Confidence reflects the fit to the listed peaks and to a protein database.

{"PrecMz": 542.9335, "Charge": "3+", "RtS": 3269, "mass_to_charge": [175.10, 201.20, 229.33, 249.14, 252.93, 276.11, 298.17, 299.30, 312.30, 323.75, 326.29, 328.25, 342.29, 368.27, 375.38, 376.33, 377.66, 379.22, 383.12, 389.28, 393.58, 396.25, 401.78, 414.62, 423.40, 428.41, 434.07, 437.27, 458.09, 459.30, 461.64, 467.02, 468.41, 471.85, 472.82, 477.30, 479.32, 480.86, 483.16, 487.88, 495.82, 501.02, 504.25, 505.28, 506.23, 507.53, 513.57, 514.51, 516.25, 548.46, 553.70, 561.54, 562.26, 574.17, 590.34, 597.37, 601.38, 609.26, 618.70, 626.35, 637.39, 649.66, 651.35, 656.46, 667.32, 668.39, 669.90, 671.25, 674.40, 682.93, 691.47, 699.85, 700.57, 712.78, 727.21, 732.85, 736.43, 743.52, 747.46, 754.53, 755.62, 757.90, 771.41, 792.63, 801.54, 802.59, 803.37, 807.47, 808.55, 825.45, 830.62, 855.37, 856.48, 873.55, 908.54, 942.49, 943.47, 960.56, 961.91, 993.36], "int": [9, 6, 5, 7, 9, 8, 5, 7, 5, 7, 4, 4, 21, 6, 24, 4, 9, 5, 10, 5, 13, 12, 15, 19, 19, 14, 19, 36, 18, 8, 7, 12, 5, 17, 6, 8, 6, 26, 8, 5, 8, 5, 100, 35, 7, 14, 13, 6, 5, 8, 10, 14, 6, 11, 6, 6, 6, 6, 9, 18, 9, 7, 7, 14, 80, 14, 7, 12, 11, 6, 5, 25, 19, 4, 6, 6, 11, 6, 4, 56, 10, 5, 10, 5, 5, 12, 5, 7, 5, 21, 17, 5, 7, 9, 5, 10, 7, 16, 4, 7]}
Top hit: EHFFLQASYESIR
Confidence: firm
Molecular formula: C75H107N19O22 | Precursor mass error: -3.2 ppm | Share of listed intensity explained: 48% | Backbone bonds with an ion: 8 of 12 | Neutral mass: 1625.779 Da | Order not shown by the fragments: E1-F4, S11-I12
What each peak is:
* 175.10 = y1 +R
* 375.38 = y3 +SI
* 504.25 = y4 +E
* 252.93 = y4^2
* 667.32 = y5 +Y
* 754.53 = y6 +S
* 377.66 = y6^2
* 825.45 = y7 +A
* 477.30 = y8^2 +Q
* 561.54 = b4
* 674.40 = b5 +L
* 802.59 = b6 +Q
* 401.78 = b6^2
* 873.55 = b7 +A
* 437.27 = b7^2
* 960.56 = b8 +S
* 480.86 = b8^2
* 396.25 = b3-H2O
* 656.46 = b5-H2O
* 428.41 = b7-H2O^2
* 471.85 = b8-H2O^2
* 376.33 = y3+i
* 505.28 = y4+i
* 668.39 = y5+i
* 755.62 = y6+i

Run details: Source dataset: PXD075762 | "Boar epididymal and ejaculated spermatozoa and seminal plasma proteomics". Derived from Sus scrofa domesticus. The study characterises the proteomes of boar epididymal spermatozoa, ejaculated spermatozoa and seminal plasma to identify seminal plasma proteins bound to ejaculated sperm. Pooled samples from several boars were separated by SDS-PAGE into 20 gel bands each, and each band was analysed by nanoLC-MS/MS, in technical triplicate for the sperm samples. The sample: strain: Pietrain; material: epididymal spermatozoa; health: mature fertile; fraction: gel band 15; extract: SDS extraction, SDS-PAGE in-gel tryptic digest. For digestion, trypsin was used. Precursors were fragmented using CID; instrument: LTQ Orbitrap Velos. Low-resolution MS/MS; allow 0.5 m/z on fragment masses.